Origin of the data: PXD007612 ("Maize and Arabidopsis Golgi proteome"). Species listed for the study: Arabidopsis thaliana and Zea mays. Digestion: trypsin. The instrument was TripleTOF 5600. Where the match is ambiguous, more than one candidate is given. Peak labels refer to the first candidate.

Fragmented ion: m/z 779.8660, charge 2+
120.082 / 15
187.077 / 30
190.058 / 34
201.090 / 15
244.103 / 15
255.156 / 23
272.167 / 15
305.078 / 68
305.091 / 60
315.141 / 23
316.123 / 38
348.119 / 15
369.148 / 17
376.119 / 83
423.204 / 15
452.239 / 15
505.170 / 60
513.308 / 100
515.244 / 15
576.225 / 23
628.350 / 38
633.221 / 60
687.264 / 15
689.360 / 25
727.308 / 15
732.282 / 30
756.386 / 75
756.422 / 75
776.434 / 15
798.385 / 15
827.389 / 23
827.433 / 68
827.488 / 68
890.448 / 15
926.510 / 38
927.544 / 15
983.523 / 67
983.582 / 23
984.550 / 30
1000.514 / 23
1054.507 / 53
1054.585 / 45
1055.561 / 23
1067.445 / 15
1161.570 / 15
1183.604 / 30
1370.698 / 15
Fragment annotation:
m/z 190.058: b1
m/z 201.090: int. AE
m/z 272.167: y2
m/z 305.078: b2
m/z 348.119: a3
m/z 376.119: b3
m/z 505.170: b4
m/z 513.308: y4
m/z 628.350: y5
m/z 633.221: b6
m/z 732.282: b7
m/z 756.386: y7
m/z 827.433: y8
m/z 926.510: y9
m/z 983.523: y10
m/z 1054.585: y11
m/z 1183.604: y12
Proposed peptide: [Acetyl]-M[Oxidation]DAEAGVAGADQLPR [0.99]
Molecular formula: C63H103N19O25S | Calculated mass: 1557.7093 Da | Error: +5.2 ppm | Intensity explained: 52% | Cleavages seen: 11 of 14 | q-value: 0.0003